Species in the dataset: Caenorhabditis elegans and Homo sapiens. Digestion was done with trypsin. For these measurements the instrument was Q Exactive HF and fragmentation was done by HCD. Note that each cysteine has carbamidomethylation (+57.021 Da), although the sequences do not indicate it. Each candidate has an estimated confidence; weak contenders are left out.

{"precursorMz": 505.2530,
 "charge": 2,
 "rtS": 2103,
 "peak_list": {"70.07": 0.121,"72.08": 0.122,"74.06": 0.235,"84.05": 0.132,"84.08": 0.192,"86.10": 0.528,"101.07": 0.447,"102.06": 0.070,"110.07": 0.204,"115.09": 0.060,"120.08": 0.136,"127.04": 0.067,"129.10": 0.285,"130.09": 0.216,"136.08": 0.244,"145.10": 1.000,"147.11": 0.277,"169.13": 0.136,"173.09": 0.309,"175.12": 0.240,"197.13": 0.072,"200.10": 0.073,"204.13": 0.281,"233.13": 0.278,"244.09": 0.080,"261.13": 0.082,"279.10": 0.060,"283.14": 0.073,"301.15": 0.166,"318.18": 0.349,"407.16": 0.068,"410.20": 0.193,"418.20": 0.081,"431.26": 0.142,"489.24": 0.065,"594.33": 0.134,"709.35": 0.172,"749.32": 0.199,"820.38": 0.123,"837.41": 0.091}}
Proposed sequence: TAQDYLNGK
Confidence in the match: 0.99
PTMs: none | Molecular formula: C43H68N12O16 | Share of listed intensity explained: 75% | Cleavages seen: 7 of 8 | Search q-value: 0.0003 | Protein: 26S proteasome non-ATPase regulatory subunit 13 (rpn-9, Q22253) | Protein's organism: Caenorhabditis elegans | Residues whose order the peaks leave open: T1-A2
Labelled peaks: 74.06 a1, 84.05 immonium Q-NH3, 84.08 immonium K-NH3, 86.10 immonium L/I, 101.07 immonium Q, 129.10 y1-H2O, 130.09 y1-NH3, 136.08 immonium Y, 145.10 a2, 147.11 y1, 173.09 b2, 200.10 internal-AQ, 204.13 y2, 244.09 internal-QD, 279.10 internal-DY, 283.14 b3-H2O, 301.15 b3, 318.18 y3, 407.16 internal-QDY, 410.20 y7-H2O²⁺, 431.26 y4, 594.33 y5, 709.35 y6, 820.38 y7-NH3, 837.41 y7